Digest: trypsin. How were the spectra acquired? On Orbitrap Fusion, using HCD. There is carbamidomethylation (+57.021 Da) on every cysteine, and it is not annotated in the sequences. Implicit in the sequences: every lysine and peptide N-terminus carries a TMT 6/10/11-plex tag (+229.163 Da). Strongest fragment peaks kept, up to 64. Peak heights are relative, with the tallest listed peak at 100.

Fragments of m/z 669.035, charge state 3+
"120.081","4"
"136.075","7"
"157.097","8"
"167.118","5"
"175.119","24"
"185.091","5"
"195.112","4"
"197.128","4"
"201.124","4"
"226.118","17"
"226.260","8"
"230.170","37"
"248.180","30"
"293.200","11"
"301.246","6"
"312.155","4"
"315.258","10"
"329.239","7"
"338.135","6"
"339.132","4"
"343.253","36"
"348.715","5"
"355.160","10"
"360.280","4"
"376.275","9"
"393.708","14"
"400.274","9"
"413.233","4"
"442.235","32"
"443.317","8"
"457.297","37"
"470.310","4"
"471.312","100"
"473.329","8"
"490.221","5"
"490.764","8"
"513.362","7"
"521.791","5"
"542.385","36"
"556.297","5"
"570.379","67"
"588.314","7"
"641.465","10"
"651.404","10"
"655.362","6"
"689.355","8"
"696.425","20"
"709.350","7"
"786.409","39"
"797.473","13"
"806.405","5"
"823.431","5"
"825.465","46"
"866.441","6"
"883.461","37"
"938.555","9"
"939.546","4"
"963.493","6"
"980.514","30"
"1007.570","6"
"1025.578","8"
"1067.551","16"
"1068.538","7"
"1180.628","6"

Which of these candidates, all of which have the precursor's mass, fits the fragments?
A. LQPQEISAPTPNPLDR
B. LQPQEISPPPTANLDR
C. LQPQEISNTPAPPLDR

B, that is, LQPQEISPPPTANLDR. For the b and y ions, the match counts are 11 for A, 17 for B and 11 for C.

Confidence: 99%
Annotated peaks: b2 (471.312), b5 (825.465), y7 (786.409), y8 (883.461), cleaved tag (230.170), b1 (343.253), y8++ (442.235), y9 (980.514), y1 (175.119), b4 (696.425), internal QP (226.118), y10 (1067.551), y7++ (393.708), a5 (797.473), internal PQE (355.160), a1 (315.258), b6 (938.555), internal SP-CO (157.097), y6 (689.355), a2 (443.317), y9++ (490.764), b7 (1025.578), y5 (588.314), y11 (1180.628), b7-H2O (1007.570), y9-NH3 (963.493), y8-NH3 (866.441), internal SP (185.091), internal PP-CO (167.118), internal PP (195.112), internal IS (201.124)